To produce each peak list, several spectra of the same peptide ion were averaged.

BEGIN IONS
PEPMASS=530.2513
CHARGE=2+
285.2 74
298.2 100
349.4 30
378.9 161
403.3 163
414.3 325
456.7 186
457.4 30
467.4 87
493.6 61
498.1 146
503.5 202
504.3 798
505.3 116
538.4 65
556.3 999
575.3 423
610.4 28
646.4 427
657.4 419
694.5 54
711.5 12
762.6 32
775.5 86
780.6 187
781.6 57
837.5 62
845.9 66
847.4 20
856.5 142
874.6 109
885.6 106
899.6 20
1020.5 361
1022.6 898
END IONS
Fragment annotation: 403.3 y4, 504.3 y5, 575.3 y6, 646.4 y7, 775.5 y8, 285.2 b4, 414.3 b5, 556.3 b7, 657.4 b8, 298.2 y3-H2O, 899.6 y10-H2O, 467.4 b6-H2O, 538.4 b7-H2O, 457.4 a6, 505.3 y5 isotope
Candidate: AAAAEAATSEPA
Confidence: probable
Other candidates: none
Molecular formula: C43H70N12O19
Calculated monoisotopic mass: 1058.4880 Da
Bonds covered: 5 of 11
Protein: Large ribosomal subunit protein uL15c (RPL15, P25873)
Residues: 263-274

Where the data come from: The sample was taken from Arabidopsis thaliana. Fragmentation was carried out by CID. Fragment m/z values are accurate only to about 0.5.